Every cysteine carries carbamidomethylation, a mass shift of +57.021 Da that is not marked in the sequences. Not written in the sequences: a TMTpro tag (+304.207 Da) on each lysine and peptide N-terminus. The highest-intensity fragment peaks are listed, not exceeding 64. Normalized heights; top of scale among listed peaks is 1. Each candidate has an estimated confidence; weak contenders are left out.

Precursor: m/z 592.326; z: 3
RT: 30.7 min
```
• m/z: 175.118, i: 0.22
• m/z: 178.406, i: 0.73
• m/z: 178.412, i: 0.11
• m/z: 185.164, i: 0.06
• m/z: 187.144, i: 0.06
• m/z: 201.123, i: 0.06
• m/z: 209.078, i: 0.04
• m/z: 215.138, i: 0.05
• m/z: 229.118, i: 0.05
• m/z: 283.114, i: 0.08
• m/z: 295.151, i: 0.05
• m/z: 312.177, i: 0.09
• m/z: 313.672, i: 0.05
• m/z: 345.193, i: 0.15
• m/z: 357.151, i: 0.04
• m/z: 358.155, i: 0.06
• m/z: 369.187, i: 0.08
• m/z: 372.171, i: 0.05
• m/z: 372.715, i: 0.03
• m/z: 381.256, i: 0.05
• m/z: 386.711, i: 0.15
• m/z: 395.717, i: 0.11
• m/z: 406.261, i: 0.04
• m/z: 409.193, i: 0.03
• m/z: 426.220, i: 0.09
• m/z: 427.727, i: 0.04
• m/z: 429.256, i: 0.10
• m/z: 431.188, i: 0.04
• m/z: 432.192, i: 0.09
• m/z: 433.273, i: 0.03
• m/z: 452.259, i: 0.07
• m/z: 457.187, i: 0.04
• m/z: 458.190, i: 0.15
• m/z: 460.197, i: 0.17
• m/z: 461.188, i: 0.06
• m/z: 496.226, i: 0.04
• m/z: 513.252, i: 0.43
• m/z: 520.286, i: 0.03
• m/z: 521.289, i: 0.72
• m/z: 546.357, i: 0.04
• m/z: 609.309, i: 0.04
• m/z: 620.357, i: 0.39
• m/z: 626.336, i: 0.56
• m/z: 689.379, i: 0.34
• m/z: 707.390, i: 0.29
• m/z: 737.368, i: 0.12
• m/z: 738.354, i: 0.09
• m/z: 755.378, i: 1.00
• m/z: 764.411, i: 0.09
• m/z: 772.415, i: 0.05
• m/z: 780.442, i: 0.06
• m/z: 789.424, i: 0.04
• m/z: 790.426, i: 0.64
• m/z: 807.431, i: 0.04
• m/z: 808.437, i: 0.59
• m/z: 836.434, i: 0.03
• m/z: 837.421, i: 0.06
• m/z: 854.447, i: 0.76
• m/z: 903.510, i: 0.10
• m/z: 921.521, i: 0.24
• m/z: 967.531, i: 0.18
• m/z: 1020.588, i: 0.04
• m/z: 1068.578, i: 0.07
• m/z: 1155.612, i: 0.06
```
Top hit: TDVSTLVELSNHR - firm
PTMs: only the fixed ones
Theoretical neutral mass: 1773.9546 Da
Cleavages seen: 12 of 12
Source protein: Rho-related GTP-binding protein RhoE (RND3, P61587)
Location: 141-153
Species: Homo sapiens
Neutral mass: 1773.956 Da
Residues whose order the peaks leave open: none
Peak assignments:
175.118  y1
187.144  int TL-CO
201.123  int LS
215.138  int TL
229.118  int VE
295.151  y2-NH3
312.177  y2
313.672  y5 2+
369.187  y6-H2O 2+
406.261  b1
409.193  y3-NH3
426.220  y3
427.727  y7 2+
496.226  y4-NH3
513.252  y4
521.289  b2
609.309  y5-NH3
620.357  b3
626.336  y5
689.379  b4-H2O
707.390  b4
737.368  y6-H2O
738.354  y6-NH3
755.378  y6
780.442  a5
790.426  b5-H2O
808.437  b5
836.434  y7-H2O
837.421  y7-NH3
854.447  y7
903.510  b6-H2O
921.521  b6
967.531  y8
1020.588  b7
1068.578  y9
1155.612  y10

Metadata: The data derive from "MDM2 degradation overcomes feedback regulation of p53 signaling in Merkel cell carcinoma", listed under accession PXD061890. Sample: Homo sapiens. Enzymatic digestion was performed using trypsin. Instrument = Orbitrap Fusion Lumos; fragmentation = HCD.